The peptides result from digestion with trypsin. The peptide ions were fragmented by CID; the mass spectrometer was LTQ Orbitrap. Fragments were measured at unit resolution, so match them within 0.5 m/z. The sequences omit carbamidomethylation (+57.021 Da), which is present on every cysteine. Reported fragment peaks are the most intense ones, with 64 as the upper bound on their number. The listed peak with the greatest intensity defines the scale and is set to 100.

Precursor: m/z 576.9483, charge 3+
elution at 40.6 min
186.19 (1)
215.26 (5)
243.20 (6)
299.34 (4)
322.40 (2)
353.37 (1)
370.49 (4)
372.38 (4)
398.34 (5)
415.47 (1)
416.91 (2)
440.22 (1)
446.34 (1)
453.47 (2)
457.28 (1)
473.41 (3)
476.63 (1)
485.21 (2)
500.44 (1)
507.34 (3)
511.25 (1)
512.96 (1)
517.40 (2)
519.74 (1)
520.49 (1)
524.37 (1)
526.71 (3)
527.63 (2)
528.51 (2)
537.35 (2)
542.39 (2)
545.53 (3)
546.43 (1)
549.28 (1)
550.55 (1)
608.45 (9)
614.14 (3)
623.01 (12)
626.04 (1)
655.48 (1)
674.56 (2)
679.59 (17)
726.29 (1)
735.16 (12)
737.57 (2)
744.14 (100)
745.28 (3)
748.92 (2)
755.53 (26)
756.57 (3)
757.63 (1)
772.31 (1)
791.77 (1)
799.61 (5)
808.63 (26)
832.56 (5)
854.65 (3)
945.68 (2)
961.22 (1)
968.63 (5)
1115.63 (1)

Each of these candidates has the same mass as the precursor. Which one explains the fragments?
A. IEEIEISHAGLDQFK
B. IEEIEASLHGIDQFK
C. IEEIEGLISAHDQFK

Best fit: C
Matching b and y ions: 12 for A, 12 for B and 17 for C.

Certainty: 99%
Annotated peaks: y5 (674.56) | y7 (832.56) | y7++ (416.91) | y8++ (473.41) | y11++ (623.01) | y12++ (679.59) | y13++ (744.14) | y14++ (808.63) | b2 (243.20) | b3 (372.38) | b10++ (528.51) | y13-H2O++ (735.16) | y14-H2O++ (799.61) | a2 (215.26)